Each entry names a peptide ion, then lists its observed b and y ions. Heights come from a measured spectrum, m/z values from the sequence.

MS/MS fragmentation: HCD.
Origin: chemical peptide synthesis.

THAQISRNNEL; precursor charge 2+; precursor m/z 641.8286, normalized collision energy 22
239.114	62	b2
310.151	25	b3
438.210	12	b4
551.294	25	b5
576.281	100	b10²⁺
591.305	12	y10²⁺
732.363	25	y6
845.448	25	y7
973.506	25	y8
1044.543	88	y9

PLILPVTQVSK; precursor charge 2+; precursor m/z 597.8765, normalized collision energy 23
211.144	50	b2
234.145	3	y2
324.228	61	b3
379.724	3	y7²⁺
436.266	1	y8²⁺
437.312	50	b4
461.272	1	y4
534.365	1	b5
549.350	1	y10²⁺
562.320	2	y5
633.433	1	b6
661.388	2	y6
758.441	100	y7
871.525	33	y8
961.608	1	b9
984.609	36	y9
1097.693	4	y10

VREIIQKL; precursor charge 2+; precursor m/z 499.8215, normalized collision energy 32
132.102	4	y1
256.177	3	b2
260.197	30	y2
306.197	1	b5²⁺
385.219	8	b3
388.255	3	y3
434.274	1	b7²⁺
498.303	41	b4
501.340	1	y4
611.388	89	b5
739.446	100	b6
867.541	7	b7

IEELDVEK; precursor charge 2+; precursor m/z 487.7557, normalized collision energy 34
147.113	23	y1
243.134	62	b2
276.155	44	y2
302.171	1	y5²⁺
372.177	10	b3
375.224	46	y3
490.251	42	y4
600.288	1	b5
603.335	41	y5
732.377	100	y6
861.420	100	y7

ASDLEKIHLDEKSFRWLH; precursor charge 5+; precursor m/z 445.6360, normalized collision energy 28
156.077	100	y1
159.076	19	b2
269.161	5	y2
274.103	8	b3
368.198	16	y8³⁺
379.708	2	y5²⁺
387.187	2	b4
423.224	24	y6²⁺
444.235	13	y10³⁺
447.738	2	b8²⁺
455.240	3	y3
487.272	18	y7²⁺
489.921	27	y11³⁺
504.280	2	b9²⁺
527.616	11	y12³⁺
551.793	34	y8²⁺
561.793	23	b10²⁺
570.314	41	y13³⁺
609.307	37	y9²⁺
613.328	83	y14³⁺
644.325	2	b6
651.023	81	y15³⁺
665.849	40	y10²⁺
689.365	31	y16³⁺
690.362	11	b12²⁺
718.376	4	y17³⁺
734.378	39	y11²⁺
758.410	5	y5
790.920	22	y12²⁺
845.442	14	y6
854.968	11	y13²⁺
919.489	4	y14²⁺
1217.606	2	y9
1330.690	2	y10

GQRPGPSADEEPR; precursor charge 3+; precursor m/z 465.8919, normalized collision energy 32
136.589	2	y2²⁺
175.119	12	y1
186.087	10	b2
248.635	4	b5²⁺
272.172	100	y2
297.161	12	b6²⁺
340.677	15	b7²⁺
342.188	35	b3
376.196	11	b8²⁺
401.214	28	y3
433.709	2	b9²⁺
439.241	4	b4
450.707	8	y8²⁺
496.263	68	b5
527.744	5	y10²⁺
530.257	65	y4
605.794	35	y11²⁺
645.284	95	y5
680.347	19	b7
716.321	46	y6
751.385	10	b8
803.353	42	y7
866.411	8	b9
900.406	2	y8
957.427	5	y9
995.454	2	b10

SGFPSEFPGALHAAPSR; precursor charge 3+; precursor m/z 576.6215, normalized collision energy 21
292.129	19	b3
488.770	8	y10²⁺
562.304	8	y11²⁺
626.825	4	y12²⁺
670.341	12	y13²⁺
718.868	100	y14²⁺
976.532	2	y10